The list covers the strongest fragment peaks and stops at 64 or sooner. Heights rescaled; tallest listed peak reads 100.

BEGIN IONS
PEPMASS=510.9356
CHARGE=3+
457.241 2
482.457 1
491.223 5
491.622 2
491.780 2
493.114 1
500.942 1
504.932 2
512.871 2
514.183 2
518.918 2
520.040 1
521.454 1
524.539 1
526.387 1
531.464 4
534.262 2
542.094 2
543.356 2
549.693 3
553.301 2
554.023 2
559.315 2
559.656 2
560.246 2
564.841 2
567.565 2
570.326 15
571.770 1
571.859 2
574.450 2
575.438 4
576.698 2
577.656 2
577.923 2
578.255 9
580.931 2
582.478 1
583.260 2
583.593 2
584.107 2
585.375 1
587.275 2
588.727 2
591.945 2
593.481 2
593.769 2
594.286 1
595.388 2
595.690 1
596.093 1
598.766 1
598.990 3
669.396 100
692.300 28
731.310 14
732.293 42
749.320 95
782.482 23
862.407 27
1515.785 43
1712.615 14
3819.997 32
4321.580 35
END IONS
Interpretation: KNDVIVLGNSNDSR (low, 60%); or KNDVLVLGNSNDSR (low, 40%)
Measured neutral mass: 1529.785 Da
Fragment annotation (first sequence): b_4 = 457.24; y_4 = 491.22; prec-H2O³⁺ = 504.93; b_5-NH3 = 553.30; y_5-H2O = 560.25; b_5 = 570.33; y_5 = 578.26; b_6 = 669.40; y_6 = 692.30; y_7-H2O = 731.31; y_7-NH3 = 732.29; y_7 = 749.32; b_7 = 782.48; y_8 = 862.41

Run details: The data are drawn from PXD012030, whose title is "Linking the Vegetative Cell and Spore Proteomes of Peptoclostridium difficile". Source organism: Clostridioides difficile 630. Sample conditions: strain: 630; method: 15N metabolic labelling; ZIC-HILIC fractionation; nanoLC FT-ICR MS/MS. Protein digestion was performed with trypsin.